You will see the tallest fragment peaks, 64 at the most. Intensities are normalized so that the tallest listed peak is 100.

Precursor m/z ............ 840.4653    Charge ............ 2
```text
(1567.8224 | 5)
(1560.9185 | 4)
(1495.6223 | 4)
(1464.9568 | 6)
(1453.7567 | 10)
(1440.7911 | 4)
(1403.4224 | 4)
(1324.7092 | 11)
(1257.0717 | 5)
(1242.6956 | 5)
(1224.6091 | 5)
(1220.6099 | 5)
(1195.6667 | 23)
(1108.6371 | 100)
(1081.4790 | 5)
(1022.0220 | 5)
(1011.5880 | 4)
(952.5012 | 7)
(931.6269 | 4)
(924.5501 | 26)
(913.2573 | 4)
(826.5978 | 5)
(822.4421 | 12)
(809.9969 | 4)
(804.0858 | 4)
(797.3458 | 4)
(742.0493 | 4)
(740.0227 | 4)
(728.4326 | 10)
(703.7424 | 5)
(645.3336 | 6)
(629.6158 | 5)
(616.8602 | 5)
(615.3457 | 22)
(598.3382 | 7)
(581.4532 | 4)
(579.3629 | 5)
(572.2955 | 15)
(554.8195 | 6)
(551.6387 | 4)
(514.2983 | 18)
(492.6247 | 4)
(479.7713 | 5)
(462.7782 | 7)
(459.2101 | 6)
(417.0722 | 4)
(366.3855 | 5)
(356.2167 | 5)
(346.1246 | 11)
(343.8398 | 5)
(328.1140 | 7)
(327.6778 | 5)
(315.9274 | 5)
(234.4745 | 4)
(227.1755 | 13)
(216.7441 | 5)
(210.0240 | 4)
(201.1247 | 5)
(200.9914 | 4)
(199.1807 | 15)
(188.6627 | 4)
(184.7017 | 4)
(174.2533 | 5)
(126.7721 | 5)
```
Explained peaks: a2 at 199.1807, b2 at 227.1755, EES-H2O internal at 328.1140, EES internal at 346.1246, b3 at 356.2167, IEES internal at 459.2101, y8^2 at 462.7782, y4 at 514.2983, y10^2 at 554.8195, b5 at 572.2955, y11^2 at 598.3382, y5 at 615.3457, y6 at 728.4326, y8 at 924.5501, b9 at 952.5012, y9 at 1011.5880, y10 at 1108.6371, y11 at 1195.6667, y12 at 1324.7092, y13 at 1453.7567
Top hit: LIEESPSPVITPELR
How sure: 99%
Competing matches: none close
Mods: none
Theoretical neutral mass: 1678.9142 Da
Error: +1.1 ppm
Share of listed intensity explained: 61%
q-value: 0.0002
Residues the ladder does not order: P8-V9, P12-R15

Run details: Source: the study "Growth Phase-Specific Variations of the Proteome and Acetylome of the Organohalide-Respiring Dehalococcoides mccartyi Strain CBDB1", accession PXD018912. Sample source (organism): Dehalococcoides mccartyi CBDB1. Conditions of this sample: strain: CBDB1; material: cells; medium: carbonate-buffered synthetic medium with acetate, hydrogen and 1,2,3-trichlorobenzene. The protein sample was treated with trypsin for digestion.